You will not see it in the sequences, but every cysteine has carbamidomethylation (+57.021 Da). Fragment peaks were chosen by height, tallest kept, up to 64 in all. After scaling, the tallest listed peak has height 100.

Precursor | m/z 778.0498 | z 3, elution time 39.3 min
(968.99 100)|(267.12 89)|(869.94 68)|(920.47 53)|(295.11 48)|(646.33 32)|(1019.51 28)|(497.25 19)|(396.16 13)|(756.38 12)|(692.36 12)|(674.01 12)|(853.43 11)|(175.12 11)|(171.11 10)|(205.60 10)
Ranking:
#1 MYTPTGGIETLGELRTDQHGR (prob. 0.90)
Molecular formula: C98H158N30O34S; Intensity explained: 92%; From protein: L-lysine 6-oxidase (CCNA_00591, A0A0H3C436); Taxon: Caulobacter vibrioides; Measured neutral mass: 2331.128 Da; Order not shown by the fragments: M1-Y2, G6-I8, E9-D17, Q18-G20
Peak annotations:
* 968.99 = y18++
* 267.12 = a2
* 869.94 = y16++
* 920.47 = y17++
* 295.11 = b2
* 646.33 = y18+++
* 1019.51 = y19++
* 497.25 = y4
* 396.16 = b3
* 756.38 = y13++
* 175.12 = y1
* 171.11 = internal GI

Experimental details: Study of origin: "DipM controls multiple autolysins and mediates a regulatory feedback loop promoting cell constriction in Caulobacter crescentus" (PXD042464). Species sampled: Caulobacter vibrioides. Formaldehyde-crosslinked cells grown in M2G with xylose were lysed (French press, Triton X-100), anti-FLAG magnetic bead pull-down, on-bead trypsin digestion, C18 cleanup, LC-MS/MS on Q Exactive Plus. Peptides were generated by digestion with trypsin. These are HCD spectra acquired on Q Exactive Plus.